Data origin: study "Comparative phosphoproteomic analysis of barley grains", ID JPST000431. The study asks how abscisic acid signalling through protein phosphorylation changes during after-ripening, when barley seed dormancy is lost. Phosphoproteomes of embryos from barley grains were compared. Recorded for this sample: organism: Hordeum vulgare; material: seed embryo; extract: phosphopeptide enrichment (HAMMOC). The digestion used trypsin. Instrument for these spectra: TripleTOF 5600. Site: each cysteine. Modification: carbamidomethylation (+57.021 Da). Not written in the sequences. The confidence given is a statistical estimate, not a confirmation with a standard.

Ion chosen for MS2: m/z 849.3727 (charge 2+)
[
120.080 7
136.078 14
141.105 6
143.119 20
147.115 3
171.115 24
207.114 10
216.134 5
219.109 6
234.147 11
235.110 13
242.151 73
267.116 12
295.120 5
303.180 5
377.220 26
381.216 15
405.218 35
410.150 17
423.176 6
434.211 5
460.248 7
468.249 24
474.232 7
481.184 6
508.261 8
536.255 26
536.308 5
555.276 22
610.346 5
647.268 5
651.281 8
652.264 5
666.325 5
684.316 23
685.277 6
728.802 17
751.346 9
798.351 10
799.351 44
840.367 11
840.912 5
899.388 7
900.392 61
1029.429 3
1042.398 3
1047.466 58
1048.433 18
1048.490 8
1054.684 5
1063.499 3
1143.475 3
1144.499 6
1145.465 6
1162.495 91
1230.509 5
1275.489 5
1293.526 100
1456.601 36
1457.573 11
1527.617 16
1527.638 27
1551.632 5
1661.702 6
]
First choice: GIAYMDFTDESSFSK
Reliability: near certain, 99%
Elemental formula: C75H108N16O27S
Matched intensity: 81%
Residues the ladder does not order: G1-I2
Fragment matches:
[
120.080 7 (imm F)
136.078 14 (imm Y)
141.105 6 (?)
143.119 20 (a2)
147.115 3 (y1)
171.115 24 (b2)
207.114 10 (internal-AY-28)
216.134 5 (y2-18)
219.109 6 (?)
234.147 11 (y2)
235.110 13 (internal-AY)
242.151 73 (b3)
267.116 12 (?)
295.120 5 (?)
303.180 5 (?)
377.220 26 (a4)
381.216 15 (y3)
405.218 35 (b4)
410.150 17 (?)
423.176 6 (?)
434.211 5 (?)
460.248 7 (?)
468.249 24 (y4)
474.232 7 (?)
481.184 6 (?)
508.261 8 (a5)
536.255 26 (b5)
536.308 5 (?)
555.276 22 (y5)
610.346 5 (?)
647.268 5 (y11(2+))
651.281 8 (b6)
652.264 5 (?)
666.325 5 (?)
684.316 23 (y6)
685.277 6 (?)
728.802 17 (y12(2+))
751.346 9 (?)
798.351 10 (b7)
799.351 44 (y7)
840.367 11 (p-18(2+))
840.912 5 (?)
899.388 7 (b8)
900.392 61 (y8)
1029.429 3 (?)
1042.398 3 (?)
1047.466 58 (y9)
1048.433 18 (?)
1048.490 8 (?)
1054.684 5 (?)
1063.499 3 (?)
1143.475 3 (b10)
1144.499 6 (y10-18)
1145.465 6 (y10-17)
1162.495 91 (y10)
1230.509 5 (b11)
1275.489 5 (?)
1293.526 100 (y11)
1456.601 36 (y12)
1457.573 11 (?)
1527.617 16 (?)
1527.638 27 (y13)
1551.632 5 (b14)
1661.702 6 (?)
]